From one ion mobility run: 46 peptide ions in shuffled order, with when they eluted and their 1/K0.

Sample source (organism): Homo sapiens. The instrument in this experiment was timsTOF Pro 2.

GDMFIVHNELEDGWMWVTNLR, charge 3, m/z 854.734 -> 1/K0 1.069, RT 53.6 min
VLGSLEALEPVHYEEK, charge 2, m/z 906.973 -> 1/K0 1.221, RT 39.2 min
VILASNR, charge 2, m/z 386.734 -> 1/K0 0.760, RT 12.9 min
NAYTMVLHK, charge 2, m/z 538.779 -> 1/K0 0.855, RT 20.4 min
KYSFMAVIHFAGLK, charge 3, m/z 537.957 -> 1/K0 0.856, RT 42.0 min
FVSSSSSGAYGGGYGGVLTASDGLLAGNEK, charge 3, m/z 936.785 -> 1/K0 1.192, RT 43.9 min
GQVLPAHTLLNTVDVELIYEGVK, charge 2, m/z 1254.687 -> 1/K0 1.359, RT 49.9 min
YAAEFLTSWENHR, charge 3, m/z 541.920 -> 1/K0 0.824, RT 38.0 min
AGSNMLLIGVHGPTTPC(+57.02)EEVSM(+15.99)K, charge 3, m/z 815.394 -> 1/K0 0.949, RT 37.1 min
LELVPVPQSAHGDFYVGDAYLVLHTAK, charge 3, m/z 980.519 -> 1/K0 1.186, RT 47.1 min
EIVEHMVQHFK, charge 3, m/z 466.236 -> 1/K0 0.762, RT 24.1 min
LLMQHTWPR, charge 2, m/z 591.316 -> 1/K0 0.926, RT 25.7 min
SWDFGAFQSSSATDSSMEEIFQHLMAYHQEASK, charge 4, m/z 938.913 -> 1/K0 1.077, RT 52.8 min
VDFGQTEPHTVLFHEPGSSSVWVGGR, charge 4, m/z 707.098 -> 1/K0 0.994, RT 39.8 min
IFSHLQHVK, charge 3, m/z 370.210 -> 1/K0 0.707, RT 12.5 min
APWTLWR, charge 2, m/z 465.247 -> 1/K0 0.804, RT 40.0 min
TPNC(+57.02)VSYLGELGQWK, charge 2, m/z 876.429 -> 1/K0 1.102, RT 43.3 min
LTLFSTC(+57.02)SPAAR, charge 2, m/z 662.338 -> 1/K0 0.965, RT 34.7 min
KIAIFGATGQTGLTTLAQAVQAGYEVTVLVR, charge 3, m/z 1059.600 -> 1/K0 1.132, RT 55.3 min
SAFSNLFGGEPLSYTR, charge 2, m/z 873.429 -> 1/K0 1.117, RT 46.2 min
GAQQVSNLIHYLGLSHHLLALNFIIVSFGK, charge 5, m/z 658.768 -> 1/K0 0.919, RT 54.4 min
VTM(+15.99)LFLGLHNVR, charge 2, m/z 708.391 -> 1/K0 1.048, RT 35.1 min
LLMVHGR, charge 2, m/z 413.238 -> 1/K0 0.796, RT 14.6 min
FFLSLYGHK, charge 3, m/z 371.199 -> 1/K0 0.714, RT 36.7 min
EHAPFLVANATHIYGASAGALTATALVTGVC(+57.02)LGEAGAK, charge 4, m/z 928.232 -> 1/K0 1.218, RT 50.5 min
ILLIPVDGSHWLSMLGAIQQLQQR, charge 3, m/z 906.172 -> 1/K0 1.165, RT 56.5 min
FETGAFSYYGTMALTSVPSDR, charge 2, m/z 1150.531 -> 1/K0 1.279, RT 47.1 min
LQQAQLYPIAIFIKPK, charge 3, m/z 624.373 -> 1/K0 0.951, RT 46.3 min
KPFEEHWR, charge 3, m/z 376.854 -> 1/K0 0.708, RT 13.6 min
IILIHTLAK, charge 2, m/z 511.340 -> 1/K0 0.888, RT 28.3 min
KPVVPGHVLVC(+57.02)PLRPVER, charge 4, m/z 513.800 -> 1/K0 0.890, RT 27.9 min
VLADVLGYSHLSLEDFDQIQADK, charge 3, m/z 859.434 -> 1/K0 1.085, RT 49.6 min
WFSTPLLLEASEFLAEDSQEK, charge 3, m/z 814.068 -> 1/K0 1.019, RT 57.2 min
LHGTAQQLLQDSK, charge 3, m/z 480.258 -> 1/K0 0.762, RT 20.1 min
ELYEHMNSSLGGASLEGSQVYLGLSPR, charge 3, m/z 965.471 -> 1/K0 1.174, RT 43.6 min
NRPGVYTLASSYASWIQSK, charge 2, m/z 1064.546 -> 1/K0 1.235, RT 42.8 min
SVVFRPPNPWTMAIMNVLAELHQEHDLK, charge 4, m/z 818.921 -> 1/K0 1.012, RT 53.5 min
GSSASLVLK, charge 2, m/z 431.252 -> 1/K0 0.784, RT 19.5 min
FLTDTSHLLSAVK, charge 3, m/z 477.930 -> 1/K0 0.853, RT 38.7 min
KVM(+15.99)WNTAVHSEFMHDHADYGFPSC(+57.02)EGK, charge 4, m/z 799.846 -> 1/K0 0.956, RT 32.5 min
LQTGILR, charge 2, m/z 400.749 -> 1/K0 0.778, RT 25.8 min
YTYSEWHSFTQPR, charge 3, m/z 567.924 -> 1/K0 0.821, RT 30.2 min
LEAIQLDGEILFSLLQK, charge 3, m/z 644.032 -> 1/K0 0.906, RT 57.4 min
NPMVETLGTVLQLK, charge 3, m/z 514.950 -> 1/K0 0.828, RT 48.7 min
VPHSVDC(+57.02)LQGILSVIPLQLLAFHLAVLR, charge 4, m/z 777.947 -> 1/K0 1.011, RT 58.5 min
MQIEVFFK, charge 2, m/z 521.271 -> 1/K0 0.872, RT 42.4 min